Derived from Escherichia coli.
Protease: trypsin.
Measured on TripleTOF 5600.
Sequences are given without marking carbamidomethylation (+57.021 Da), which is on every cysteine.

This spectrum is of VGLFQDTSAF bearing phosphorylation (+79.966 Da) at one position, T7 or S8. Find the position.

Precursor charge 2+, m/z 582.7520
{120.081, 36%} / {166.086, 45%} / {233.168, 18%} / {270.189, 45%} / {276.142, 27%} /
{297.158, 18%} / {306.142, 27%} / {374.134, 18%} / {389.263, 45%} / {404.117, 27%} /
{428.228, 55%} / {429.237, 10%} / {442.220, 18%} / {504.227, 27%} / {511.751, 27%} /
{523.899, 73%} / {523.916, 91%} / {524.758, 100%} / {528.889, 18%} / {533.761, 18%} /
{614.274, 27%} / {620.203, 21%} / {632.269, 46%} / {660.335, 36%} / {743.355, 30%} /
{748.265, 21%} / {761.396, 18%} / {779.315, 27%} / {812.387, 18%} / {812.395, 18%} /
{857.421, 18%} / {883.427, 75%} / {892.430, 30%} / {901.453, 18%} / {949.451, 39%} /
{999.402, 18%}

S8 is the modified position, so the peptide reads VGLFQDTS(+79.97)AF. With the modification on S8 there is a fit to y3 at 404.117 and b7 at 761.396; with it on T7 there is not.

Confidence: 98%
Peaks accounted for:
120.081  immonium F
166.086  y1
306.142  y3-H3PO4
404.117  y3
533.761  prec-H3PO4++
620.203  y5
660.335  b6
748.265  y6
761.396  b7
901.453  b9-H3PO4
999.402  b9